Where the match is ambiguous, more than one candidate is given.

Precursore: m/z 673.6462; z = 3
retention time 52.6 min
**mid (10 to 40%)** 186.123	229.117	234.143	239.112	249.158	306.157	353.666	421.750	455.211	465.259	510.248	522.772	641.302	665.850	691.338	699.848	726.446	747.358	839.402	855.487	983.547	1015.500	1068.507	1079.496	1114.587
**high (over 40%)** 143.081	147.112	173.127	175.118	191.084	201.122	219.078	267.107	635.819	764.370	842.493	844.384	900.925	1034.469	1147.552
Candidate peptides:
1. SMLC(cam)EQPEDRPEASTLR [0.99]
Modifications: carbamidomethylation on C4
Molecular formula: C81H135N25O31S2
Mass error: -1.5 ppm
Cleavages seen: 8 of 16
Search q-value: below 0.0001
Observed mass: 2017.917 Da
Order taken from the database: S1-M2, P7-E8, R10-L16
Peak assignments:
  175.118 y1
  465.259 y8^2
  522.772 y9^2
  635.819 y11^2
  699.848 y12^2
  764.370 y13^2
  844.384 y14^2
  900.925 y15^2
  219.078 b2
  186.123 y3-H2O^2
  691.338 y12-NH3^2
  191.084 a2
Further peaks fit a co-eluting peptide: RIITLEEQMSK (2+), giving y1 147.112, y2 234.143, b6 726.446, b7 855.487, b8 983.547, b9 1114.587

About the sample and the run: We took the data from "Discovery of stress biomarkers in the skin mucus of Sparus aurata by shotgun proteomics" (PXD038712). The sample material stems from Sparus aurata. Recorded for this sample: material: skin mucus; treatment: hypoxia. For digestion, trypsin was used. Instrument for these spectra: Q Exactive.